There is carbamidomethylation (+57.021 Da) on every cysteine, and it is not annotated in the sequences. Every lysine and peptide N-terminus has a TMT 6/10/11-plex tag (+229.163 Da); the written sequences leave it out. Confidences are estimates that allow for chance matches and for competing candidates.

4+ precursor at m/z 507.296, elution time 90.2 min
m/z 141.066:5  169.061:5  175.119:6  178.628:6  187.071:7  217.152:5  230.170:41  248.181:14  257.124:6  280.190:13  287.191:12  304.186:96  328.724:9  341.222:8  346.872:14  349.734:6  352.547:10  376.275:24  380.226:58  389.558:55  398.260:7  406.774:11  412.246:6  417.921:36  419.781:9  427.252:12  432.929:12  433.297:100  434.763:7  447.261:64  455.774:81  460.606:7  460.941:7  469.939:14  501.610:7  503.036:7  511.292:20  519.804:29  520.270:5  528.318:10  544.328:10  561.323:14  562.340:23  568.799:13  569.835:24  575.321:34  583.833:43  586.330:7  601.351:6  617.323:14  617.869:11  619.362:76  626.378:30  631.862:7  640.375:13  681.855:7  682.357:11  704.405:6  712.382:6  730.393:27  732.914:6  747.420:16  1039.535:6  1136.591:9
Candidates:
1. VGRRPDQQLQGEGK [99%]
Modified residues: only the fixed ones; Elemental formula: C80[13C]8H150N26[15N]2O26; Monoisotopic mass: 2025.1485 Da; Matched intensity: 68%; Cleavages seen: 10 of 13; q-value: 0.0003; Source protein: SERPINE1 mRNA-binding protein 1 (SERBP1, Q8NC51); Organism: Homo sapiens
Fragment ions: 433.297 y2, 304.186 b6^3, 455.774 b6^2, 619.362 y4, 447.261 b6-NH3^2, 389.558 b8^3, 583.833 b8^2, 230.170 cleaved tag, 575.321 b8-NH3^2, 519.804 b7^2, 730.393 y5-NH3, 376.275 y1, 562.340 y3, 511.292 b7-NH3^2, 747.420 y5, 469.939 b10^3, 346.872 b7^3, 640.375 b9^2, 427.252 b9^3, 544.328 y3-H2O, 341.222 b4-NH3^2, 503.036 precursor-NH3^4, 187.071 int(GE), 631.862 b9-NH3^2, 398.260 b5^2, 732.914 b11^2, 257.124 int(QQ), 349.734 b4^2, 601.351 y4-H2O, 704.405 b10^2, 217.152 y2^2, 169.061 int(GE-H2O)

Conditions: Taxonomy: Homo sapiens. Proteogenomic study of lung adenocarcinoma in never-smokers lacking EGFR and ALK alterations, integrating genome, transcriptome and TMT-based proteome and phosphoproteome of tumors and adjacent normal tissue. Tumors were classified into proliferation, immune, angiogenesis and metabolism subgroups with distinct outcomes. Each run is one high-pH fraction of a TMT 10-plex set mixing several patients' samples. Conditions of this sample: material: lung tissue; clinical group: never-smoker lung adenocarcinoma without EGFR or ALK alteration; extract: tryptic peptides, high-pH reversed-phase fraction, global proteome; fraction: 18. Cleavage enzyme: trypsin. Run on Q Exactive, fragmented with HCD.